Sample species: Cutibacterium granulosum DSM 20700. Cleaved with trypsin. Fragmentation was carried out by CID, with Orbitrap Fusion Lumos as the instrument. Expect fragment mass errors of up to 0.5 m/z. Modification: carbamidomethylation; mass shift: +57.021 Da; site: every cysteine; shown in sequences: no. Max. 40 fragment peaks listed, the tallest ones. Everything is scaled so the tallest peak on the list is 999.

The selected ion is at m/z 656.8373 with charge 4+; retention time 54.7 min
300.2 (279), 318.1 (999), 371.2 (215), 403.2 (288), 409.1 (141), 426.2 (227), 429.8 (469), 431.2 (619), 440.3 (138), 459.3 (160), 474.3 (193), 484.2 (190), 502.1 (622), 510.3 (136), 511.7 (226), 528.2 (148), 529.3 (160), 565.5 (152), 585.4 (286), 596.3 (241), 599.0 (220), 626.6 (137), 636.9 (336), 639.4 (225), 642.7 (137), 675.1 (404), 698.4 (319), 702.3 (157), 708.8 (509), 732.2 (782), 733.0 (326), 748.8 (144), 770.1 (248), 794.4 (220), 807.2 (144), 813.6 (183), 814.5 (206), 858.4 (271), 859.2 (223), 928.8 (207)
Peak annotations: b3 at 318.1 | y22+++ at 732.2 | b5 at 502.1 | b4 at 431.2 | b7-H2O at 698.4 | b6-H2O at 585.4 | b3-H2O at 300.2 | b16++ at 858.4 | y13++ at 596.3 | y18+++ at 599.0 | b5-H2O at 484.2 | y5 at 459.3
Leading candidate: MGELATLDDAFIRPSPSGGHLGGVAR (strong, 90%)
Precursor error: +0.9 ppm; Matched intensity: 44%; Bonds covered: 7 of 25; Source protein: Protein kinase (H641_07682, U1F8D3); Species: Cutibacterium granulosum; Measured neutral mass: 2623.320 Da